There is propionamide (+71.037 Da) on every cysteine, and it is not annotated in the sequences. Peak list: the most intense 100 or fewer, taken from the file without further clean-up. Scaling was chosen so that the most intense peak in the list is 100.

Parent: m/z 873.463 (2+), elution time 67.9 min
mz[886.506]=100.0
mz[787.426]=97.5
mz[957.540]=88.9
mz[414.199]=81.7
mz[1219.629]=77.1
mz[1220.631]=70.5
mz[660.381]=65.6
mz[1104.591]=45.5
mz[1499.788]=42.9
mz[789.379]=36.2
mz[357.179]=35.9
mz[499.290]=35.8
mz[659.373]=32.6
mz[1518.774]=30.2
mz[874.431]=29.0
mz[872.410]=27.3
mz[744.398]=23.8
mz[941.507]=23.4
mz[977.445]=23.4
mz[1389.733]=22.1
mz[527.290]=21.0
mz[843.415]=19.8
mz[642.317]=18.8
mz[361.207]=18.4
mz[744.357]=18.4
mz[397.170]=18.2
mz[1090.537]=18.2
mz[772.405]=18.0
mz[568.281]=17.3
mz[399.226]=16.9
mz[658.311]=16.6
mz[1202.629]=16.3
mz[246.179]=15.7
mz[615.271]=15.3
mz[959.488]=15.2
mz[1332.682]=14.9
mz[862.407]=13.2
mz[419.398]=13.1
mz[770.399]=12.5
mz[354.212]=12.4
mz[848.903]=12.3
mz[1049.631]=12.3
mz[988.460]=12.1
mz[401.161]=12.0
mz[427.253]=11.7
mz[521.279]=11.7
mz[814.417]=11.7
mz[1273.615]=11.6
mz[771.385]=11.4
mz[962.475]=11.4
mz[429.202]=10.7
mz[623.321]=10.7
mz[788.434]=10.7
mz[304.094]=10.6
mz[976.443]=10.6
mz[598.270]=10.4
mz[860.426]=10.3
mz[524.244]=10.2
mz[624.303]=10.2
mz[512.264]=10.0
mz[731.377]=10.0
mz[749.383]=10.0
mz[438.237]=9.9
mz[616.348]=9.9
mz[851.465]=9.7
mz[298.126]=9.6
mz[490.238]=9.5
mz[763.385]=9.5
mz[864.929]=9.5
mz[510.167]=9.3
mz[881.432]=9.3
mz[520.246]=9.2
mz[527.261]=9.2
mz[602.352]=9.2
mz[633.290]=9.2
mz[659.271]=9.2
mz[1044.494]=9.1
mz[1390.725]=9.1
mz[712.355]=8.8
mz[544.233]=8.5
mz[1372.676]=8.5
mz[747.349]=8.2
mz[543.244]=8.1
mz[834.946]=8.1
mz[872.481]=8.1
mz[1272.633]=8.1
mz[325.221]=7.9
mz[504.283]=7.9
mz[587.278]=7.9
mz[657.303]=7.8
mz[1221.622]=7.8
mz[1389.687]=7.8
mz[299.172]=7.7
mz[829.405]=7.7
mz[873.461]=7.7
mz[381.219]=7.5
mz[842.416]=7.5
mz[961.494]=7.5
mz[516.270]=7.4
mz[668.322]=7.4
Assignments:
* 246.179 = y2
* 361.207 = y3
* 602.352 = y5
* 659.373 = y6
* 787.426 = y7
* 886.506 = y8
* 957.540 = y9
* 1104.591 = y10
* 1219.629 = y11
* 1389.733 = y13
* 357.179 = b3
* 414.199 = b4
* 527.290 = b5
* 642.317 = b6
* 789.379 = b7
* 860.426 = b8
* 959.488 = b9
* 1272.633 = b12
* 770.399 = y7-NH3
* 1202.629 = y11-NH3
* 1499.788 = y14-H2O
* 397.170 = b4-NH3
* 624.303 = b6-H2O
* 842.416 = b8-H2O
* 499.290 = a5
* 864.929 = precursor-NH3++
* 873.461 = precursor++
* 299.172 = internal-QGL
* 788.434 = y7 iso1
* 1220.631 = y11 iso1
* 1390.725 = y13 iso1
Putative IDs: {"VEQGLDFAVQGQLDVK": 0.99}
Modified residues: none | Elemental formula: C77H124N20O26 | Calculated mass: 1744.8996 Da | Matched intensity: 53% | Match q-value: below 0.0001 | Organism: Homo sapiens | Measured neutral mass: 1744.911 Da | Order taken from the database: V1-Q3, V15-K16

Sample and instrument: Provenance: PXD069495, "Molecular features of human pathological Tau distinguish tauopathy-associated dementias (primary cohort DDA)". This one is from Homo sapiens. The sample: material: cerebral cortex; clinical group: chronic traumatic encephalopathy; extract: sarkosyl-insoluble fraction. For digestion, trypsin was used. Measurements were performed with timsTOF Pro as the instrument.